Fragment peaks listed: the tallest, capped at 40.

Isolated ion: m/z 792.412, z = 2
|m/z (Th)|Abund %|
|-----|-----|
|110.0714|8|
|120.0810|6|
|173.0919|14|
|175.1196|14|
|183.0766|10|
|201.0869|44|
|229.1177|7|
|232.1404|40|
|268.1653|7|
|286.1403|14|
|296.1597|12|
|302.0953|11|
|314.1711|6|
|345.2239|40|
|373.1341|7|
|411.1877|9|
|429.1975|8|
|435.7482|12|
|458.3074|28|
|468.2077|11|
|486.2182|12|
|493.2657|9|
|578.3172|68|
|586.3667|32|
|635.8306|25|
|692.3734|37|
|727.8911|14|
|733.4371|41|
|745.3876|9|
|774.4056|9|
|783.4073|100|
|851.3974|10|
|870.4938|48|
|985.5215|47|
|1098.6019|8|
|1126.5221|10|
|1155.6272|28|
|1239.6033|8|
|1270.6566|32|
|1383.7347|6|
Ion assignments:
m/z 175.1196: y_1 +R
m/z 232.1404: y_2 +G
m/z 345.2239: y_3 +L
m/z 458.3074: y_4 +I
m/z 586.3667: y_5 +Q
m/z 733.4371: y_6 +F
m/z 870.4938: y_7 +H
m/z 435.7482: y_7(2+)
m/z 985.5215: y_8 +D
m/z 493.2657: y_8(2+)
m/z 1098.6019: y_9 +L
m/z 1155.6272: y_10 +G
m/z 578.3172: y_10(2+)
m/z 1270.6566: y_11 +D
m/z 635.8306: y_11(2+)
m/z 1383.7347: y_12 +L
m/z 692.3734: y_12(2+)
m/z 727.8911: y_13(2+) +A
m/z 201.0869: b_2 +EA
m/z 314.1711: b_3 +L
m/z 429.1975: b_4 +D
m/z 486.2182: b_5 +G
m/z 851.3974: b_8 +LDH
m/z 1126.5221: b_10 +FQ
m/z 1239.6033: b_11 +I
m/z 183.0766: b_2-H2O
m/z 296.1597: b_3-H2O
m/z 411.1877: b_4-H2O
m/z 468.2077: b_5-H2O
m/z 173.0919: a_2
m/z 783.4073: p-H2O(2+)
m/z 229.1177: int LD
m/z 286.1403: int LDG
m/z 110.0714: imm. H
m/z 120.0810: imm. F
Top hit: EALDGLDHFQILGR
P(correct): 99%
Alternative assignments: none in contention
Calculated mass: 1582.8104 Da
Precursor neutral mass: 1582.809 Da
Residues whose order the peaks leave open: none

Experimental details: The sample under study is from Arabidopsis thaliana. Sample details: strain: Columbia-0; genotype: wild type. The proteins underwent trypsin digestion. Acquisition: HCD on Q Exactive HF.